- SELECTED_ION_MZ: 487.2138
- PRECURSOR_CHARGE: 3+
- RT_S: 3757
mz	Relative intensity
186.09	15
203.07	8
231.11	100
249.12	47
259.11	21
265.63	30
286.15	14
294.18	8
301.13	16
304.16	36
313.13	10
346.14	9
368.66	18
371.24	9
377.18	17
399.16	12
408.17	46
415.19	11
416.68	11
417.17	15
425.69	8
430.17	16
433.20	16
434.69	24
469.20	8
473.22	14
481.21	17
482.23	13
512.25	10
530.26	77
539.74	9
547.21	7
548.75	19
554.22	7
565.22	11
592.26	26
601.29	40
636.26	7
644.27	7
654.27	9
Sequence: EFSDIDKAPEER with an aluminium ion in place of three protons (+23.958 Da); the site is not settled [0.90]
Protein's organism: Chlorobaculum tepidum; Precursor neutral mass: 1458.620 Da
Fragment ions:
530.26: y4
249.12: a2
601.29: y5
304.16: y2
265.63: y4(2+)
592.26: b5
434.69: y7(2+)
259.11: b2-18
548.75: y9(2+)
481.21: prec-18(3+)
433.20: y3
430.17: b7(2+)
286.15: y2-18
482.23: y8-18(2+)
415.19: y3-18
512.25: y4-18
539.74: y9-18(2+)
346.14: b3-18
425.69: y7-18(2+)
203.07: internal-SD

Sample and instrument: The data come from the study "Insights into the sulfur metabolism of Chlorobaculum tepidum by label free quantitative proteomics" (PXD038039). The sample material stems from Chlorobaculum tepidum TLS. Proteins were cut into peptides with trypsin. How were the ions fragmented? By HCD.